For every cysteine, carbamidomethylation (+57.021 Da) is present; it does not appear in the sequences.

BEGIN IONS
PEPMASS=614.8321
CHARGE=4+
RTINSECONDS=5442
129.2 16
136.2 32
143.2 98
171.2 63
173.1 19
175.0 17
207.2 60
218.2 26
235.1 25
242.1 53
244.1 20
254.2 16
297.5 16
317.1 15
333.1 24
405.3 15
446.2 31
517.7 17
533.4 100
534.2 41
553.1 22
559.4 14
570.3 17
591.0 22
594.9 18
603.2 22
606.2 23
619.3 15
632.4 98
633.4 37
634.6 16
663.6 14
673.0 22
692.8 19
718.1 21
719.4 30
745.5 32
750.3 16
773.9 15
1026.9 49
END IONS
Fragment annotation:
mz,ion
129.2,y1-H2O
136.2,imm Y
143.2,a2
171.2,b2
218.2,y2
242.1,b3
333.1,y3
405.3,b4
446.2,y4
533.4,y5
632.4,y6
633.4,y6 isotope
719.4,b8
745.5,y7
1026.9,y20 2+
Shortlist:
- GLAYADGAILLHQADTTLVSLDAK (high)
Chemical formula: C109H178N28O36
Theoretical neutral mass: 2455.2959 Da
Precursor mass error: +1.4 ppm
Intensity explained: 57%
Backbone bonds with an ion: 10 of 23
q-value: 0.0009
Precursor neutral mass: 2455.299 Da

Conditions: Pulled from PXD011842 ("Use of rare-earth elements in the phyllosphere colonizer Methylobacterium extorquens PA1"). organism=Methylorubrum extorquens PA1. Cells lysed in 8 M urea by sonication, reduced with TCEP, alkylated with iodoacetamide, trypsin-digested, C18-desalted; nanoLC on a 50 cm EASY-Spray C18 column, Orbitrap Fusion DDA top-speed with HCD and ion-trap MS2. Digestion protease: trypsin. MS2 spectra: HCD, acquired on Orbitrap Fusion. Fragment masses are of low resolution, good to about 0.5 m/z.